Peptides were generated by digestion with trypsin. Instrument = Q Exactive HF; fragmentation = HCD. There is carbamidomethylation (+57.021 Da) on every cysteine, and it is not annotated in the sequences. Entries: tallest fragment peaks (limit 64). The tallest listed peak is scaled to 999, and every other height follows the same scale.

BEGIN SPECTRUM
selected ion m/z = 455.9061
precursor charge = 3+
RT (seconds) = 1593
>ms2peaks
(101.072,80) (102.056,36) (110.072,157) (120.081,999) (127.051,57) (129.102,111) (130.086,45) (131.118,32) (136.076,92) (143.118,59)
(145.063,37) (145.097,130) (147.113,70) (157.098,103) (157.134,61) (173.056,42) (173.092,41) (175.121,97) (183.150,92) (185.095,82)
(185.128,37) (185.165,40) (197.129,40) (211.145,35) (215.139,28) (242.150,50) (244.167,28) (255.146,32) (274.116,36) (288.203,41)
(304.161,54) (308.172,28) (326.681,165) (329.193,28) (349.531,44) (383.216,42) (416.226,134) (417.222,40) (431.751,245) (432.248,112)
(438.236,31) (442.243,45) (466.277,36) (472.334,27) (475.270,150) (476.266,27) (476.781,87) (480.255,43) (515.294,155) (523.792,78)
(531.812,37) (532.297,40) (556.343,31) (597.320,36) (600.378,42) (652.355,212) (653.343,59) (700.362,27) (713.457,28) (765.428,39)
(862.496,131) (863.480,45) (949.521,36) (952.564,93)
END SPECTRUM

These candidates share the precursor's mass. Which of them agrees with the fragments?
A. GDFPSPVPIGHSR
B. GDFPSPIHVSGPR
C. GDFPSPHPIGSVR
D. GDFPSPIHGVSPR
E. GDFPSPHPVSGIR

Answer: B

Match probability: 0.99
Peak annotations:
Imm-H	110.07
Imm-F	120.08
a2	145.06
b2	173.06
y1	175.12
internal PI-CO	183.15
internal PI	211.15
y2-NH3	255.15
y6(2+)	326.68
y3	329.19
y10(3+)	349.53
y7(2+)	383.22
y4	416.23
y8(2+)	431.75
y9(2+)	475.27
y5	515.29
y10(2+)	523.79
y11(2+)	597.32
y6	652.36
y7	765.43
y8	862.50
y9	949.52